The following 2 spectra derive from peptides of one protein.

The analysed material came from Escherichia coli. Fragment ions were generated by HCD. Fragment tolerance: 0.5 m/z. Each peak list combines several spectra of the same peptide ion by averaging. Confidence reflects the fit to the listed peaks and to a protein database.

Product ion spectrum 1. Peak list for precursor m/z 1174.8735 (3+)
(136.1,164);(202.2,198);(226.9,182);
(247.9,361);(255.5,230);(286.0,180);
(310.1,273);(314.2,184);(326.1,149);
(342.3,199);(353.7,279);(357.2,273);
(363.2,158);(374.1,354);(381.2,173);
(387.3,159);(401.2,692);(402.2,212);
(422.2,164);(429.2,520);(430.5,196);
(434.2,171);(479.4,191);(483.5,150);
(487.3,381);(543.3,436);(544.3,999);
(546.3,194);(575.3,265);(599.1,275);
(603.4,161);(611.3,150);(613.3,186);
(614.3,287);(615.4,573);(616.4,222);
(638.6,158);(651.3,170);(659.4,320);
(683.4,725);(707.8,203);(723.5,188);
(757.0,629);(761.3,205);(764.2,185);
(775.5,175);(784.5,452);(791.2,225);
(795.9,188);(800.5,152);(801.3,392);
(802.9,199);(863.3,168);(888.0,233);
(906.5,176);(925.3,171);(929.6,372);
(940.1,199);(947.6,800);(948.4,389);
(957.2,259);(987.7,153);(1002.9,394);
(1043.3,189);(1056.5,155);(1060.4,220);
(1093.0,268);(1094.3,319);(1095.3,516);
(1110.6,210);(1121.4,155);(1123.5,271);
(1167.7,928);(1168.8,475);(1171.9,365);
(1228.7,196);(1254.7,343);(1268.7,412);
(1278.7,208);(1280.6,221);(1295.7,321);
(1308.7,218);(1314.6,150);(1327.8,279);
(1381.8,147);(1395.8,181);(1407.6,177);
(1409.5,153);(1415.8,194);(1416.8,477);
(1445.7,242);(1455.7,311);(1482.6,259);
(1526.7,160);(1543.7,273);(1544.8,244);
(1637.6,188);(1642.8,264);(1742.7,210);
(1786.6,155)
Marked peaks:
imm. Y: 136.1
y6++: 342.3
y3-NH3+: 357.2
y3+: 374.1
a4+ or b7++: 401.2
b4+: 429.2
y4+: 487.3
b5+: 544.3
b6+: 615.4
b6+ isotope: 616.4
b12++: 659.4
y6+: 683.4
y7+: 784.5
b8+ or y8-H2O+: 929.6
y8+: 947.6
y8+ isotope: 948.4
b9+: 1060.4
y9+: 1110.6
y10+: 1167.7
y10+ isotope: 1168.8
y11+: 1268.7
y12+: 1415.8
y25-H2O++: 1445.7
y13+: 1543.7
y13+ isotope: 1544.8
y14+: 1642.8
Call: Q[-17.0265]FGIDAWQMEGADNYGNVQFTGYYTPVIQAR - secure, 99%

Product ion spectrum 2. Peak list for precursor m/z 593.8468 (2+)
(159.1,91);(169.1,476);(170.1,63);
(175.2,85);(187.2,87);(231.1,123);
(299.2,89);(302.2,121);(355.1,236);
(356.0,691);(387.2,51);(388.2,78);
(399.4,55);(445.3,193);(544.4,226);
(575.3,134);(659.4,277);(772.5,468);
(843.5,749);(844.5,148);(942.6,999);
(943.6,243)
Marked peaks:
y4+: 388.2
y5+: 445.3
y6+: 544.4
y7+: 659.4
y8+: 772.5
y9+: 843.5
y9+ isotope: 844.5
y10+: 942.6
y10+ isotope: 943.6
Call: LMVALDVGGAIK - secure, 99%

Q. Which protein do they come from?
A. Membrane-bound lytic murein transglycosylase A (mltA, P0A935).

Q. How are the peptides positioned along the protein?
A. QFGIDAWQMEGADNYGNVQFTGYYTPVIQAR (99-129), LMVALDVGGAIK (312-323).

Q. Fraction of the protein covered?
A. The protein has 365 residues and they cover 43 of them (12%).